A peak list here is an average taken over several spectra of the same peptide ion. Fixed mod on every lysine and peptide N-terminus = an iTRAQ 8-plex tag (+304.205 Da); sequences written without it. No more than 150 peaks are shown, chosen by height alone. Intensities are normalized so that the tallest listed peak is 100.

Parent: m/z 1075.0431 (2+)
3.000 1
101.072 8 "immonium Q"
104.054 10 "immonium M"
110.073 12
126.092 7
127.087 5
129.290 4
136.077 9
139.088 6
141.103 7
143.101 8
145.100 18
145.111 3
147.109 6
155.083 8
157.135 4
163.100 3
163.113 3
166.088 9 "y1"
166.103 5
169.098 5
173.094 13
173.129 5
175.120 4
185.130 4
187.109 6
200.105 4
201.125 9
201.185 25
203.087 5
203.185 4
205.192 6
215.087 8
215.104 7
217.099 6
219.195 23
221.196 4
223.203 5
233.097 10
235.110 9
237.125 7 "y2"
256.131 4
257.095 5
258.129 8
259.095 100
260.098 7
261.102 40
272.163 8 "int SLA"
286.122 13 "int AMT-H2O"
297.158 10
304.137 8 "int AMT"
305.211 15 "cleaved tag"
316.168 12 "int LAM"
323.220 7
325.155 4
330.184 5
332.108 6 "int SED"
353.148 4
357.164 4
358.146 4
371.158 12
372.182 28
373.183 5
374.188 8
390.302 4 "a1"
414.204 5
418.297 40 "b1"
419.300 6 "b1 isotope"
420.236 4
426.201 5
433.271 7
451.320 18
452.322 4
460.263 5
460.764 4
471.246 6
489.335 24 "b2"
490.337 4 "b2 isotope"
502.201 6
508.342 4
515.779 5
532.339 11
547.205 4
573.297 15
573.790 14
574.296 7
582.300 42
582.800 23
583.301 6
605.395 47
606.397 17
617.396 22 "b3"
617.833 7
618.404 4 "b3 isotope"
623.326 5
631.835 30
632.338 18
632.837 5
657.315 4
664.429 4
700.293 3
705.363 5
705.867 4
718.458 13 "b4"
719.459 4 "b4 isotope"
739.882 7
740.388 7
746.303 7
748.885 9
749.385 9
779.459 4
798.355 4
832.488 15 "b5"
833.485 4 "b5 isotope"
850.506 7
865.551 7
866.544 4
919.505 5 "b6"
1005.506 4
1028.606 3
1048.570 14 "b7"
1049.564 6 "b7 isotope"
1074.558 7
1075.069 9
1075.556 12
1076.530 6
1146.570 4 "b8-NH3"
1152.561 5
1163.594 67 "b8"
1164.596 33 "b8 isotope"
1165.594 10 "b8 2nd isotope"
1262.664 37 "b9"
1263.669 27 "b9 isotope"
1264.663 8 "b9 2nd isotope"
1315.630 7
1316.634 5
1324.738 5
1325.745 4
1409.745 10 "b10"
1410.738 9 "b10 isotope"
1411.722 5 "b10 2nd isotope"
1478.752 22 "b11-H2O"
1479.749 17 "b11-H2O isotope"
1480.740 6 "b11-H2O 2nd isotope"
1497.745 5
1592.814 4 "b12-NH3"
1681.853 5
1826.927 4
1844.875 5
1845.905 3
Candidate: LAQTNSEDVFSLAMTAF
Assignment confidence: very strong, 99%
Close rivals: none
Modifications: only the fixed ones | Formula: C88[13C]7H149N22[15N]O31S | Calculated mass: 2148.0716 Da | Taxon: Escherichia coli

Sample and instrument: The sample analysed here came from Escherichia coli. The fragmentation method was HCD.